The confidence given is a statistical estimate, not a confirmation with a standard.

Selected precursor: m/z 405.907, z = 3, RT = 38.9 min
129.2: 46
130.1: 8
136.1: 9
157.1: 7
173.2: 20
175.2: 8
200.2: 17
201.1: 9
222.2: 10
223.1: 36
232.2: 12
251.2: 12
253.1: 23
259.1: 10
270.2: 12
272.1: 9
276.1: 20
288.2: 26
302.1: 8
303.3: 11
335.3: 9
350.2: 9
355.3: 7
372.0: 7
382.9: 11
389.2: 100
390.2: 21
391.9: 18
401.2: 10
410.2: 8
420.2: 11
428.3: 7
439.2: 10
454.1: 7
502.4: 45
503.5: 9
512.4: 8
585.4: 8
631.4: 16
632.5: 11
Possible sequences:
1. AKTGINELLRT - 0.99
Modifications: none; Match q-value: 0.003; Protein match: 2,3,4,5-tetrahydropyridine-2,6-dicarboxylate N-succinyltransferase (dapD, A9W317); Protein positions: 270-280; Neutral mass: 1214.699 Da; Order not fixed by the main ion series: A1-K2, T3-N6, R10-T11
Peak labels:
276.1 y2
389.2 y3
502.4 y4
631.4 y5
200.2 b2
585.4 b6
259.1 y2-NH3
390.2 y3 iso1
503.5 y4 iso1

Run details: The origin of the sample is Methylorubrum extorquens PA1. Conditions of this sample: strain: PA1; material: bacterial cells. The enzyme used for digestion was trypsin. Fragment spectra were generated by HCD and measured on Orbitrap Fusion. The fragment scans are low resolution (about ±0.5 m/z).